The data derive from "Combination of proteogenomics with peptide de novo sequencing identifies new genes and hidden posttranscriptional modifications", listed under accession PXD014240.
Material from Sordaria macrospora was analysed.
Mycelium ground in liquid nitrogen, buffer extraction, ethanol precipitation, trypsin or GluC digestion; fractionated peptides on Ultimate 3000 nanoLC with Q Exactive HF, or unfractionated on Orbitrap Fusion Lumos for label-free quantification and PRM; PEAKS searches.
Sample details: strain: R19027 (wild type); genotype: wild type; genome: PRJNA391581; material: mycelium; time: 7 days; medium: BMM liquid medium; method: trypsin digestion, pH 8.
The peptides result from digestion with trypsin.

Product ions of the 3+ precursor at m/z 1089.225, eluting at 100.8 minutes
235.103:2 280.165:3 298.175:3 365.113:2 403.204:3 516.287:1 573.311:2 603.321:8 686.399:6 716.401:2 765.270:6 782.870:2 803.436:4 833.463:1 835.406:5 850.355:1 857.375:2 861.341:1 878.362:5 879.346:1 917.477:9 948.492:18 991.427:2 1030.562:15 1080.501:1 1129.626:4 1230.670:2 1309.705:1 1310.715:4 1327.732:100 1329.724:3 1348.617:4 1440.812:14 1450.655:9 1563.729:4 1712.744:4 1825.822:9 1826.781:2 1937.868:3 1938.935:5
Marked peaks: 403.204 is y3; 516.287 is y4; 603.321 is y5; 716.401 is y6; 803.436 is y7; 917.477 is y8; 1030.562 is y9; 1129.626 is y10; 1230.670 is y11; 1327.732 is y12; 1440.812 is y13; 835.406 is b8; 948.492 is b9; 1712.744 is b16; 1825.822 is b17; 1938.935 is b18; 1309.705 is y12-H2O; 1310.715 is y12-NH3; 235.103 is a2; 280.165 is int. PTV-H2O; 298.175 is int. PTV; 573.311 is int. PPAHGI
Top candidate: DFPPAHGILP[Oxidation]SSESM[Oxidation]NIIPTVLNSISLNNR
How sure: 35%
Alternative assignments: anything else (prob. 65%)
Observed mass: 3264.653 Da